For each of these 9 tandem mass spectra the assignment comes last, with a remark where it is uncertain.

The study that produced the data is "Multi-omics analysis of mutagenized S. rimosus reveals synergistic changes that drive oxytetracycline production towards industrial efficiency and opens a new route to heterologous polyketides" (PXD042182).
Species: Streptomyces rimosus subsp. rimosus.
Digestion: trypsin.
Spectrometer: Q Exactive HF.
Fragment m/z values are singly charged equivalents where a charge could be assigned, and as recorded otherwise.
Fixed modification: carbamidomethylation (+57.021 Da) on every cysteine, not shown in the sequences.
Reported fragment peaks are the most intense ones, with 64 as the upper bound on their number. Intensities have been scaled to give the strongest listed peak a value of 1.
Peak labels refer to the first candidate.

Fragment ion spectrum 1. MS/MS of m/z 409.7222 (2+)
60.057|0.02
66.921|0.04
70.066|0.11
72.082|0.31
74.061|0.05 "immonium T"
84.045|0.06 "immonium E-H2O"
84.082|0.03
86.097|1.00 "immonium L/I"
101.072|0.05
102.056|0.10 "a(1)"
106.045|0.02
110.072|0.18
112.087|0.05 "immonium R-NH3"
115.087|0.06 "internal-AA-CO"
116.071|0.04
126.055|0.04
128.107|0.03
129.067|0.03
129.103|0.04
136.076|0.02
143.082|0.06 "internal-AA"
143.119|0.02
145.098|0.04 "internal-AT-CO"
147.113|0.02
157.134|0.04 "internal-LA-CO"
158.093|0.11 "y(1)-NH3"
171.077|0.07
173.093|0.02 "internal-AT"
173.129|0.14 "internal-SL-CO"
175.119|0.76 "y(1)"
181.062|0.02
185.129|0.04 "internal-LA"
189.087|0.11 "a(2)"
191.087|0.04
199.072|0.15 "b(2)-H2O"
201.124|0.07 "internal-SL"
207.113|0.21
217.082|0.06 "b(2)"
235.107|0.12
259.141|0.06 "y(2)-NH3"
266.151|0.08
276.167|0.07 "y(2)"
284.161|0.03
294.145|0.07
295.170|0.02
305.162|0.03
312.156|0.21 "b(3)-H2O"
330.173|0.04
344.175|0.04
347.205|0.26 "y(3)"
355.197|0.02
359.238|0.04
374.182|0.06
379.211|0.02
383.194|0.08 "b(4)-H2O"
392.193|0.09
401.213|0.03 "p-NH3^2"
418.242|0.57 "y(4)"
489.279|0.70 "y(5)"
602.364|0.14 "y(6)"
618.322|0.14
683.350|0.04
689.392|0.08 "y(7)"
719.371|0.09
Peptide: ESLAAATR (0.99)
Molecular formula: C33H59N11O13
Bonds covered: 7 of 7
Protein's organism: Streptomyces rimosus

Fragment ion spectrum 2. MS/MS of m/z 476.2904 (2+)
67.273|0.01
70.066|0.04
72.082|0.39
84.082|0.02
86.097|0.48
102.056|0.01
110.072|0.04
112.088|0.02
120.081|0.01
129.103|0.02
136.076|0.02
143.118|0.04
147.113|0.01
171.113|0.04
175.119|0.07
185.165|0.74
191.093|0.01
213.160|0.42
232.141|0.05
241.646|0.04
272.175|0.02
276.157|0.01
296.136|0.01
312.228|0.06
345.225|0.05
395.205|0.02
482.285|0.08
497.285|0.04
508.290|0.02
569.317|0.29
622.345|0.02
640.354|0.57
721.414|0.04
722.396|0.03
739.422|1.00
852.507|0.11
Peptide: unidentified

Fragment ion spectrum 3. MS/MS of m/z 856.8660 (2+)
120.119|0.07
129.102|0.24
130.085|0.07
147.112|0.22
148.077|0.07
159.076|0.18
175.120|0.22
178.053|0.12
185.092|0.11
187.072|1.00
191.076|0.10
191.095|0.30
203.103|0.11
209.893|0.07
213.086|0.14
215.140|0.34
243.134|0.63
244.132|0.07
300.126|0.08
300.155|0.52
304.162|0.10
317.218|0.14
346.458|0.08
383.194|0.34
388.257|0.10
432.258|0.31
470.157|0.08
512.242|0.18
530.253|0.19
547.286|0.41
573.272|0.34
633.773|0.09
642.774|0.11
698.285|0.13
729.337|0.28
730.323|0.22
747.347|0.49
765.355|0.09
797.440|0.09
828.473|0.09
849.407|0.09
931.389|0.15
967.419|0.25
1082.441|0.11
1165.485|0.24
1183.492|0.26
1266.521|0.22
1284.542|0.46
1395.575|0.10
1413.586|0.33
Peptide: no reliable match

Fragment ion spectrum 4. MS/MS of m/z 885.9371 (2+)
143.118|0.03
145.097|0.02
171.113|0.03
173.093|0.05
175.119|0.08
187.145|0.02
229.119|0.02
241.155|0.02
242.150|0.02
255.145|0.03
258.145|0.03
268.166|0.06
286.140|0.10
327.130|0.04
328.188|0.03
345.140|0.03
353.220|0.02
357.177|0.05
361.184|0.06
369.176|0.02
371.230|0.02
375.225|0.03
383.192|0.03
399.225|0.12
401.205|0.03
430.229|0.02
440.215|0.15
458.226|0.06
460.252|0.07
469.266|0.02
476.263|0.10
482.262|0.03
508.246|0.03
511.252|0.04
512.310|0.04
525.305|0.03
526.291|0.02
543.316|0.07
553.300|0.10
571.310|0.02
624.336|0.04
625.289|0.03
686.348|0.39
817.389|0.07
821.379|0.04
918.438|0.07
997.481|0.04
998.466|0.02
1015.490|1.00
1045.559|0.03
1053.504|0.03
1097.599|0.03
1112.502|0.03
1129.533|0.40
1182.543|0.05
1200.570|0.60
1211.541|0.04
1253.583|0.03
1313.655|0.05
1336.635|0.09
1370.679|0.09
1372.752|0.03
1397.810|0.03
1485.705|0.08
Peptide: unknown

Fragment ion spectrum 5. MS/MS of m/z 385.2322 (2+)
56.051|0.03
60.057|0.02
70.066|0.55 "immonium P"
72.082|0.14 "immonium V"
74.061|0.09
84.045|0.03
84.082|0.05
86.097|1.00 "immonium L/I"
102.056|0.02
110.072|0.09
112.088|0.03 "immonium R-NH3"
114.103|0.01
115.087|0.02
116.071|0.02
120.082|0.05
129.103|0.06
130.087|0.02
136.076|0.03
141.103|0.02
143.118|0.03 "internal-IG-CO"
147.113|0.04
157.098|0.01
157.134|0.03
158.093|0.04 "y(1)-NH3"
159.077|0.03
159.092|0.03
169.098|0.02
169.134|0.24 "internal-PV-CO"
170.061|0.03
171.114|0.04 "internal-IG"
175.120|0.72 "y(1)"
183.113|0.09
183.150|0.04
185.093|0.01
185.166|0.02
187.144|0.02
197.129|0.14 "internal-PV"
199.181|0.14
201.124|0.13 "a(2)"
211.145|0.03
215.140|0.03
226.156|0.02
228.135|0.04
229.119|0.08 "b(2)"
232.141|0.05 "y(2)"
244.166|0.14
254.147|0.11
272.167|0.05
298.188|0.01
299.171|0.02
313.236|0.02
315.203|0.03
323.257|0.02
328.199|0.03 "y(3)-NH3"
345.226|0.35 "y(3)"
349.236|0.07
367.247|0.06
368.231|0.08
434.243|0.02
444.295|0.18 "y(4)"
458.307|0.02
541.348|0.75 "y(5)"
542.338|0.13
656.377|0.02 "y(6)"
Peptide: LDPVIGR (0.95)
Molecular formula: C34H60N10O10
Bonds covered: 6 of 6

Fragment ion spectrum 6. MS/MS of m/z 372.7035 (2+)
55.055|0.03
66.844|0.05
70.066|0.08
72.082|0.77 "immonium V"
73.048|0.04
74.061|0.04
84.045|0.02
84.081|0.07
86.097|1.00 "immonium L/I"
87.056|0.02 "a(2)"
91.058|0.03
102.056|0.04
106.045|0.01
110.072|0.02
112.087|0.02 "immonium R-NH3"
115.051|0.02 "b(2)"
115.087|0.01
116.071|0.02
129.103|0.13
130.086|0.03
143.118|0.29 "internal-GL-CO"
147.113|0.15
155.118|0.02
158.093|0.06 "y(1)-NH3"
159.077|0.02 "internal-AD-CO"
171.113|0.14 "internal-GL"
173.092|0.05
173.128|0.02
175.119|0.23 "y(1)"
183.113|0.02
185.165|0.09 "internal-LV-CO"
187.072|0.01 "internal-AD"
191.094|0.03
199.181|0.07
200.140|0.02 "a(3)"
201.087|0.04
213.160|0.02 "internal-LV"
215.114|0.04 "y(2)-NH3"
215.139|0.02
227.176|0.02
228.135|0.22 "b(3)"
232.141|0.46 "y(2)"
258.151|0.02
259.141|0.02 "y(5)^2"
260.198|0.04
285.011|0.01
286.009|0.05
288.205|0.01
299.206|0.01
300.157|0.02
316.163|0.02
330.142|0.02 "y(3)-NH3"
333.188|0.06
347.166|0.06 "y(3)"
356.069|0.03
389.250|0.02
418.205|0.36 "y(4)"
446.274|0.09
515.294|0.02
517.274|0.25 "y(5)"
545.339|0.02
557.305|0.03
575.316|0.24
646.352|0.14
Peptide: GGLVADGR (0.90)
Molecular formula: C30H53N11O11
Bonds covered: 6 of 7
Protein's organism: Streptomyces rimosus

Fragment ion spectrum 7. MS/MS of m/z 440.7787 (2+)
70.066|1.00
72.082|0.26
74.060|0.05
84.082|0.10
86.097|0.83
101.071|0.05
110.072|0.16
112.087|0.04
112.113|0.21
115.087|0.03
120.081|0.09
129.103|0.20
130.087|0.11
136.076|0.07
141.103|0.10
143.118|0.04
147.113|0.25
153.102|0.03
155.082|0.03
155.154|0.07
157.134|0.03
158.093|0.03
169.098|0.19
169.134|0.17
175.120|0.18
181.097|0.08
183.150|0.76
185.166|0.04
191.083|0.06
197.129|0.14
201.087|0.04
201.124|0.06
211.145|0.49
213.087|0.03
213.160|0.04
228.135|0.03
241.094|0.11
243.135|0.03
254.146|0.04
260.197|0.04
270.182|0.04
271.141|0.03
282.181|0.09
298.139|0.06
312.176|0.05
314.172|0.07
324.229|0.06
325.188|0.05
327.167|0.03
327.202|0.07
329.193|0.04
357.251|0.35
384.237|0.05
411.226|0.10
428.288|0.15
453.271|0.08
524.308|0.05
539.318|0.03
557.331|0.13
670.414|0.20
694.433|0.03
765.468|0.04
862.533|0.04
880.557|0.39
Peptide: unidentified

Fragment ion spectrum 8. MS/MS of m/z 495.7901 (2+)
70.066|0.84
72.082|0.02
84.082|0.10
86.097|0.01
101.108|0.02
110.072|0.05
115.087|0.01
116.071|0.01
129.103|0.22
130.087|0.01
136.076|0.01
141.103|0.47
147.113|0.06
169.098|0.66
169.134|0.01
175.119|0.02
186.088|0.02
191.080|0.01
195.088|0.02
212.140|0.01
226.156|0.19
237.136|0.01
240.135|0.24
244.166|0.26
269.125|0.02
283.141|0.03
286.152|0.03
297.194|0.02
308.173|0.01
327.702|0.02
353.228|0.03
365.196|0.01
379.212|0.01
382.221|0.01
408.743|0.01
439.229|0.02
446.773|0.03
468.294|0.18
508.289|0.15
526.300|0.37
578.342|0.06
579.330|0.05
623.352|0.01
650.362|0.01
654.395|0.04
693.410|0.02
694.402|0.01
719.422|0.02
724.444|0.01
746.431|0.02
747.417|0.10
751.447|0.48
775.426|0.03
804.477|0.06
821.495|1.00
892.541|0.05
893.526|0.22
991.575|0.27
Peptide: no confident match

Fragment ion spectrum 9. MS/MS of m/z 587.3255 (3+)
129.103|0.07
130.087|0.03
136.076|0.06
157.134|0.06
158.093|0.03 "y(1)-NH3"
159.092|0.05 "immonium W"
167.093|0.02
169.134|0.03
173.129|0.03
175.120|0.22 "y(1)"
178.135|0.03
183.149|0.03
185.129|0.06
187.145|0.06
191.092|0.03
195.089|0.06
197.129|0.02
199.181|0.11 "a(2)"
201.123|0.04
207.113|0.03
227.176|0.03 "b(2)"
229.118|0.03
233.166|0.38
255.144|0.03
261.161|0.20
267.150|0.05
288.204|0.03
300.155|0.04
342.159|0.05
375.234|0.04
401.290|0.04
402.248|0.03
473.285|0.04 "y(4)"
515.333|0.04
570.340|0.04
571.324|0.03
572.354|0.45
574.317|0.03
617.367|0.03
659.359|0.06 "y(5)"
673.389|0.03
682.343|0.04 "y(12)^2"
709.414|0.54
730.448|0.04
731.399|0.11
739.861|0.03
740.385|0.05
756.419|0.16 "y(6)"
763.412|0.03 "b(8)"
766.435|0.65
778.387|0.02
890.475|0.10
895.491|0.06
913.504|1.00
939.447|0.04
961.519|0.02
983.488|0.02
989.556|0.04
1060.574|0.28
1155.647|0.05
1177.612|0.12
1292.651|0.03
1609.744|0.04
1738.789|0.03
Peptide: LLGLGHGDLQPWLNAR (0.80); alternatively none of these (0.20)